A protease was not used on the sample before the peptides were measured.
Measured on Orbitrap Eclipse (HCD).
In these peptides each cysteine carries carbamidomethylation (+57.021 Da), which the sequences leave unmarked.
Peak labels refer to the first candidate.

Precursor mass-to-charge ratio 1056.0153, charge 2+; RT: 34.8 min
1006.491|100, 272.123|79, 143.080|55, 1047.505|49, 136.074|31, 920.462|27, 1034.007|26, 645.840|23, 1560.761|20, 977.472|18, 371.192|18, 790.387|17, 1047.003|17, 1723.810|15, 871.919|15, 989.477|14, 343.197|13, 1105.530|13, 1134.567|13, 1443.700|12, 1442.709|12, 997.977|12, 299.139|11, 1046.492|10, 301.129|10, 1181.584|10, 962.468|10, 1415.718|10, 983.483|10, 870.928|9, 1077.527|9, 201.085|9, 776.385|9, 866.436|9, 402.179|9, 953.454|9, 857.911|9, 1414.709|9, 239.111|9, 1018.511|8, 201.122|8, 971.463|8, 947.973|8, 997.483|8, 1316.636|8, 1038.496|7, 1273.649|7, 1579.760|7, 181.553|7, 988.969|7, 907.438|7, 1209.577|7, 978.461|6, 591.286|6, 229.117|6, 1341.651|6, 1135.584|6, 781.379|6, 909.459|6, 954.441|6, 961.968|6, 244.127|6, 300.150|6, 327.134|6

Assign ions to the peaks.
  909.459 y7
  1134.567 y9
  645.840 y10^2
  870.928 y14^2
  920.462 y15^2
  143.080 b2
  272.123 b3
  371.192 b4
  591.286 b6
  977.472 b9
  1105.530 b10
  961.968 b16^2
  997.483 b17^2
  989.477 y8-NH3
  1273.649 y10-NH3
  1560.761 y13-NH3
  1723.810 y14-NH3
  1341.651 b12-NH3
  1442.709 b13-NH3
  1579.760 b14-NH3
  790.387 b14-NH3^2
  871.919 b15-NH3^2
  953.454 b16-NH3^2
  988.969 b17-NH3^2
  244.127 a3
  343.197 a4
  1077.527 a10
  1047.003 precursor-H2O^2
  1047.505 precursor-NH3^2
  201.122 int(EV-CO)
  229.117 int(EV)
  299.139 int(YY-CO)
  301.129 int(HY)
  327.134 int(YY)
  402.179 int(THY)
  136.074 Y immonium
  962.468 b16^2 13C
  997.977 b17^2 13C

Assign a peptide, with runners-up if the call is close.
AAEVYGTERQPRTHYYAV
Conf.: 99%

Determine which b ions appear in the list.
b2, b3, b4, b6, b9, b10, b16 and b17.

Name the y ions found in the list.
y7, y9, y10, y14 and y15.

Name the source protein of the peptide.
Lactotransferrin (LTF, P02788), residues 97 to 114.

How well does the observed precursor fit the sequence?
That is an error of -3.4 ppm, since the calculated m/z is 1056.0189.